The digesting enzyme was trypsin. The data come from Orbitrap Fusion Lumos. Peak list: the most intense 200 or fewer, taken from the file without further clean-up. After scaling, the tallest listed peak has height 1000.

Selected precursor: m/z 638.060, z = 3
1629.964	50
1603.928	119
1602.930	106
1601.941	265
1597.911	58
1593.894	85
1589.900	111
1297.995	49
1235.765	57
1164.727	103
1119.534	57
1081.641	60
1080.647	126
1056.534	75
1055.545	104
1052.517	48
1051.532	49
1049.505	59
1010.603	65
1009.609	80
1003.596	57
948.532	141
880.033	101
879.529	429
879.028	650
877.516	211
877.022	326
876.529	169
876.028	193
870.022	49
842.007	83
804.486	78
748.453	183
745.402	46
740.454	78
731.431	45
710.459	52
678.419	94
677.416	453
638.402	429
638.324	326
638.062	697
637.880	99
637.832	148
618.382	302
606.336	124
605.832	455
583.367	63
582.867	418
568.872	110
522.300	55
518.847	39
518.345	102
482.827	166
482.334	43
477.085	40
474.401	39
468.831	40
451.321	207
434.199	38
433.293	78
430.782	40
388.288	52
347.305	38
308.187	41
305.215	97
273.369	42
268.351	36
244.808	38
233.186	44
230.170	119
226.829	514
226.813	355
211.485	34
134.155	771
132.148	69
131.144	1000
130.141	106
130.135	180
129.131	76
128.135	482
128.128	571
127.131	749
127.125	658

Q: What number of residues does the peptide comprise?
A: The peptide has 9 residues.

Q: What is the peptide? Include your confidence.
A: (tmtpro)-QK(tmtpro)VAEAPEK(tmtpro)
Posterior probability: 99%

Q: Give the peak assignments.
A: 127.125 reporter; 127.131 reporter; 128.128 reporter; 128.135 reporter; 129.131 reporter; 130.135 reporter; 130.141 reporter; 131.144 reporter; 132.148 reporter; 134.155 reporter; 305.215 whole tag; 433.293 b2++; 451.321 y1; 482.827 b3++; 518.345 b4++; 518.847 b4++ 13C; 582.867 b5++; 583.367 b5++ 13C; 618.382 b6++; 638.062 parent+++; 638.402 parent+++ 13C; 677.416 y3; 678.419 y3 13C; 731.431 b8++; 740.454 y8++; 748.453 y4; 948.532 y6; 1164.727 b5; 1235.765 b6